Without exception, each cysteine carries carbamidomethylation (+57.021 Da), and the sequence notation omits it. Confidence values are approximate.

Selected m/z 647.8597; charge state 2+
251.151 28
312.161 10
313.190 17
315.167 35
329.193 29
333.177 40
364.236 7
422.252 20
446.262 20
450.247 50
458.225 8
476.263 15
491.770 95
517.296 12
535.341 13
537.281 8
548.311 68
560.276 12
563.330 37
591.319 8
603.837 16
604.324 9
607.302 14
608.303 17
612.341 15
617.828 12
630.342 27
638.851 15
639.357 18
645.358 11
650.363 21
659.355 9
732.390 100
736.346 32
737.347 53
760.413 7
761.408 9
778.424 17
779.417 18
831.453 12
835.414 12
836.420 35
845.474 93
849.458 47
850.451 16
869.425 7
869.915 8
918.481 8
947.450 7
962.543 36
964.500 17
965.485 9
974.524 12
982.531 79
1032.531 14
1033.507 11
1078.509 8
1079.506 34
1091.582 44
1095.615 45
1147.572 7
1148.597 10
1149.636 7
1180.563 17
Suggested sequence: AQLHLSQALEGK - 99%
Modified residues: none | Monoisotopic mass: 1293.7041 Da | Precursor error: +0.6 ppm | Matched intensity: 65% | Cleavages seen: 11 of 11 | Peptide ends: one end was not made by the enzyme
Fragment assignments: internal LH 251.151 | b3 313.190 | y3-H2O 315.167 | y3 333.177 | internal LHL 364.236 | a4 422.252 | y4 446.262 | b4 450.247 | y9++ 491.770 | y5 517.296 | y10++ 548.311 | b5 563.330 | y11++ 612.341 | precursor-H2O++ 638.851 | precursor-H2O++ iso1 639.357 | y6 645.358 | b6 650.363 | y7 732.390 | b7-H2O 760.413 | b7 778.424 | b8-H2O 831.453 | y8 845.474 | b8 849.458 | b9 962.543 | y9 982.531 | b10 1091.582 | y10 1095.615 | b11 1148.597

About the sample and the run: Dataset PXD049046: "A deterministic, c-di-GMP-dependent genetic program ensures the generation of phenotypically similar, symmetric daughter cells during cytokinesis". Biological source: Myxococcus xanthus. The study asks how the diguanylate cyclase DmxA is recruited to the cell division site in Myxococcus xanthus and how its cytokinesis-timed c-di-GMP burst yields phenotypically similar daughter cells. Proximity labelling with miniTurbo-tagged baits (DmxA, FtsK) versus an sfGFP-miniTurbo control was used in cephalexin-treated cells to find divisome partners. Experimental condition: material: cells; treatment: biotin 100 µM and cephalexin 35 µg/ml; time: 4 h; medium: 1% CTT liquid medium; extract: streptavidin enrichment of biotinylated proteins, on-bead tryptic digest. Enzyme used for proteolysis: trypsin. Data were collected with HCD fragmentation on Orbitrap Exploris 480.